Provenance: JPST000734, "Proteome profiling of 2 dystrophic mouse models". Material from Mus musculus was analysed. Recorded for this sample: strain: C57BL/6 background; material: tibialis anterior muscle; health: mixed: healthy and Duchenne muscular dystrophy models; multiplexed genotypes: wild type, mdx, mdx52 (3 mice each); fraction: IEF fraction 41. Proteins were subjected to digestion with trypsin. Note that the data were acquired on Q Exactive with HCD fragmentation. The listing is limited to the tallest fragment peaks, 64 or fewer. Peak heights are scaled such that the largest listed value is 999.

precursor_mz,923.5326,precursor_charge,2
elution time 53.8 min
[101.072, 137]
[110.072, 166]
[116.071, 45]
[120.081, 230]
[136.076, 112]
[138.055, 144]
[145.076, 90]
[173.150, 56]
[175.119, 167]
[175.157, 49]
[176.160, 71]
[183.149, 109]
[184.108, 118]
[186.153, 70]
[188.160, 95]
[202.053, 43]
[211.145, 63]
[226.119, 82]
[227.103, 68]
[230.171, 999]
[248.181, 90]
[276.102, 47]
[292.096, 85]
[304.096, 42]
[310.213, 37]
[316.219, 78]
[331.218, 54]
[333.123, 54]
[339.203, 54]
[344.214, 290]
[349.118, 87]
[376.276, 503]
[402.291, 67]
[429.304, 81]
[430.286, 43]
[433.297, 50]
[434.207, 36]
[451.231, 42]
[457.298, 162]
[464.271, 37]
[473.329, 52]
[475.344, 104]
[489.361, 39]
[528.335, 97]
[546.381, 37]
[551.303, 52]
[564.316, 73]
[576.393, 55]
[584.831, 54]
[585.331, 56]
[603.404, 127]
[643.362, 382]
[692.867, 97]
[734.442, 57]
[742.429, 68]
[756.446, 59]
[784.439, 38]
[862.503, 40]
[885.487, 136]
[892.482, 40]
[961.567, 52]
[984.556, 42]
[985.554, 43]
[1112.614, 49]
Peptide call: (tmt)-NLADLEVQMGAVK(tmt) - very strong, 99%
Modified residues: a TMT 6/10/11-plex tag on the N-terminus and a TMT 6/10/11-plex tag on K13
Calculated mass: 1845.0436 Da
Matched intensity: 52%
Bond coverage: 12 of 12
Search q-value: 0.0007
From protein: ATP-binding cassette sub-family C member 9 (Abcc9, P70170)
Protein's organism: Mus musculus
Observed mass: 1845.051 Da
Residues whose order the peaks leave open: none
Ions assigned: y1 +K(tmt) 376.276; y2 +V 475.344; y3 +A 546.381; y4 +G 603.404; y5 +M 734.442; y6 +Q 862.503; y7 +V 961.567; b1 +(tmt)-N 344.214; b2 +L 457.298; b3 +A 528.335; b4 +D 643.362; b5 +L 756.446; b6 +E 885.487; b7 +V 984.556; b8 +Q 1112.614; a1 316.219; a2 429.304; immonium Q 101.072; intact tag 230.171; b7 isotope 985.554